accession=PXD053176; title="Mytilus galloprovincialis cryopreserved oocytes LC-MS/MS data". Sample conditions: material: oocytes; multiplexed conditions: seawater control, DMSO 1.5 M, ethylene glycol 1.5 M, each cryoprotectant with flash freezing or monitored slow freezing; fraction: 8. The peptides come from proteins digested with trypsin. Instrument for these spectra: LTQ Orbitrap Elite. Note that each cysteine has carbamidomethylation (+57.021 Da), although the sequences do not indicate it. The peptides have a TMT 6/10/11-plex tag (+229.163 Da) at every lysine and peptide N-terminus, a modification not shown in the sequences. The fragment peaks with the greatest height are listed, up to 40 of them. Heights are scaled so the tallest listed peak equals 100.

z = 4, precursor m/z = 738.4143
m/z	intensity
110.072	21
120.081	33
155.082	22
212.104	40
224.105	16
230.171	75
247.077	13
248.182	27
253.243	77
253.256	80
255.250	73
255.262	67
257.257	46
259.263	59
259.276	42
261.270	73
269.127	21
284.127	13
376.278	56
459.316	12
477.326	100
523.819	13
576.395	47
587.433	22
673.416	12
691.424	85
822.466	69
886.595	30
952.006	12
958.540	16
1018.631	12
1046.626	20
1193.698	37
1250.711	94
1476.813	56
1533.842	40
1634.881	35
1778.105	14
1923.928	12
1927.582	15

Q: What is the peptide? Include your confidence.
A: KIWCFGPEGTGPNLLMDVTK
Match confidence: confident

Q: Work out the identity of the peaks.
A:
ion	m/z
F immonium	120.081
int(GP)	155.082
int(PN)	212.104
cleaved tag	230.171
int(MD)	247.077
int(GPN)	269.127
int(GPE)	284.127
y1	376.278
y2-H2O	459.316
y2	477.326
b4^2	523.819
y3	576.395
b1	587.433
y4-H2O	673.416
y4	691.424
y5	822.466
b3	886.595
b13^2	952.006
a4	1018.631
b4	1046.626
b5	1193.698
b6	1250.711
b8	1476.813
b9	1533.842
b10	1634.881

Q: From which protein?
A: Elongation factor 2 (MGAL_10B026869, A0A8B6EYD8), residues 632 to 651.